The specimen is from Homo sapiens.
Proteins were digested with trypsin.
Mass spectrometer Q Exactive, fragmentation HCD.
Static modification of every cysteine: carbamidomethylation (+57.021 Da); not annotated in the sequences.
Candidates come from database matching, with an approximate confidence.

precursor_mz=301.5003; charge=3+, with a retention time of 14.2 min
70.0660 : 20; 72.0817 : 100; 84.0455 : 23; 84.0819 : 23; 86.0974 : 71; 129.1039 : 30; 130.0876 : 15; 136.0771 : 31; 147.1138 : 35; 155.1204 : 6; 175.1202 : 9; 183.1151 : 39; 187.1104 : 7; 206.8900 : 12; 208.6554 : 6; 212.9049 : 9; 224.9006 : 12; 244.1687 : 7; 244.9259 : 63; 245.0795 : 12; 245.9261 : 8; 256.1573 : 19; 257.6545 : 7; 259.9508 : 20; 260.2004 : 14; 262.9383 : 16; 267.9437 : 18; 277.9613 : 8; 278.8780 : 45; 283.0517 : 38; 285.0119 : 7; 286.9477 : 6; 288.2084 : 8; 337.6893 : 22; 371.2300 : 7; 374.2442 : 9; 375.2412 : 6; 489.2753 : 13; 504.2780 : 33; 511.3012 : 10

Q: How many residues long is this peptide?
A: Length: 7 residues.

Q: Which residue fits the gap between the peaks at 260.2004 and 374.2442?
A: gap=114.0438; residue=asparagine (N); residue mass=114.0429

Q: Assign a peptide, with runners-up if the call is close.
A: EVYHNLK (confidence 98%)

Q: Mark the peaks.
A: [(72.0817, "imm V"), (84.0455, "imm E-H2O"), (84.0819, "imm K-NH3"), (86.0974, "imm L/I"), (129.1039, "y1-H2O"), (130.0876, "y1-NH3"), (136.0771, "imm Y"), (147.1138, "y1"), (256.1573, "y4++"), (260.2004, "y2"), (337.6893, "y5++"), (374.2442, "y3"), (511.3012, "y4")]

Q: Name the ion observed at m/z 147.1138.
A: Ion y1 is the peak at m/z 147.1138: the last residue (K), charge 1+.